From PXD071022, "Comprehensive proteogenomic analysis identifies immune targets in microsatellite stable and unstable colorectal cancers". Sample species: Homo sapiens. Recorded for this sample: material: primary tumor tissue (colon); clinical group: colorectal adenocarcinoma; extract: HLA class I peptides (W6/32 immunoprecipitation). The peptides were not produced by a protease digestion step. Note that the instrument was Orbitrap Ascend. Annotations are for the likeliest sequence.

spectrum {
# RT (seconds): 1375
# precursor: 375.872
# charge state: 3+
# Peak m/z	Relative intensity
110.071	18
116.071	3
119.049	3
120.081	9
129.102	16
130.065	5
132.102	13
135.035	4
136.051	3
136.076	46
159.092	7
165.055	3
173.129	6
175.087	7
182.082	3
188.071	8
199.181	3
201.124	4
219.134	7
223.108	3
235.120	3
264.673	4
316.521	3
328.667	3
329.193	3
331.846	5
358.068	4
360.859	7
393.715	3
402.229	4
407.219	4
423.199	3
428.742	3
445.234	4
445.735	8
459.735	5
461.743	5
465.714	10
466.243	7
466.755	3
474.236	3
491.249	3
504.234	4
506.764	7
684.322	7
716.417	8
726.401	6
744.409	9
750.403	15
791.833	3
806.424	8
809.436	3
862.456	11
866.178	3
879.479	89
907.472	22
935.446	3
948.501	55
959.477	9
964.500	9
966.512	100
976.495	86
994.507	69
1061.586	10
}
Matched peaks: y1 +I = 132.10, y2 +S = 219.13, b4^2+ = 264.67, b5^2+ +E = 329.19, b6 +S = 744.41, b7 +Y = 907.47, b8 +S = 994.51, y2-18 = 201.12, b6-18 = 726.40, b7-18^2+ = 445.23, b7-17^2+ = 445.74, b8-18 = 976.50, a6 = 716.42, a7 = 879.48, a8 = 966.51, immonium Y = 136.08
Match: RSRKESYSI
Reliability: near certain
Could also be: -
Mods: none; Formula: C47H80N16O16; Theoretical neutral mass: 1124.5938 Da; Intensity explained: 60%; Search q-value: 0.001; Observed mass: 1124.594 Da; Order not fixed by the main ion series: R1-K4